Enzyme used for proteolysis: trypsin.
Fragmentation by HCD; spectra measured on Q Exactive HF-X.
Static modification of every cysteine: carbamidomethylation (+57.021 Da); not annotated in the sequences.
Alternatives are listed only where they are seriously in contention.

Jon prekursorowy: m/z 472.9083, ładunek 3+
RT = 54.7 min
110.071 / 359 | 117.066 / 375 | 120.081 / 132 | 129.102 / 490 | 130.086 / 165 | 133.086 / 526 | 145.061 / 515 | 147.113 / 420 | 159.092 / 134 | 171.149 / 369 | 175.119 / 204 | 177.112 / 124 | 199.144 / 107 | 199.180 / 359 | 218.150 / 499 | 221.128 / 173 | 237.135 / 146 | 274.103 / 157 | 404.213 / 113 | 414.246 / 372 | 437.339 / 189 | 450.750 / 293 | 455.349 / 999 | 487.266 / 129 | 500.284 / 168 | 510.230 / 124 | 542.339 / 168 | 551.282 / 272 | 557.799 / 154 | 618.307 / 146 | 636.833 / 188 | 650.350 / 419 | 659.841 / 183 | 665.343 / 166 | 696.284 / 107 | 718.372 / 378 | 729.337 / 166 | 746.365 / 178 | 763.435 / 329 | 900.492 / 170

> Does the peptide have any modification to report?
No reportable modification.

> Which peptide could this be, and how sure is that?
SGSADVHIVFGEAK
Est. probability: 99%

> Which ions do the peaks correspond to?
110.071 imm H; 117.066 a2; 120.081 imm F; 129.102 y1-H2O; 130.086 y1-NH3; 145.061 b2; 147.113 y1; 218.150 y2; 237.135 internal VH; 274.103 internal SAD; 404.213 y4; 450.750 y8²⁺; 500.284 y9²⁺; 551.282 y5; 557.799 y10²⁺; 636.833 y12²⁺; 650.350 y6; 665.343 y13²⁺; 763.435 y7; 900.492 y8

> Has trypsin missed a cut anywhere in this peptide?
The peptide contains none.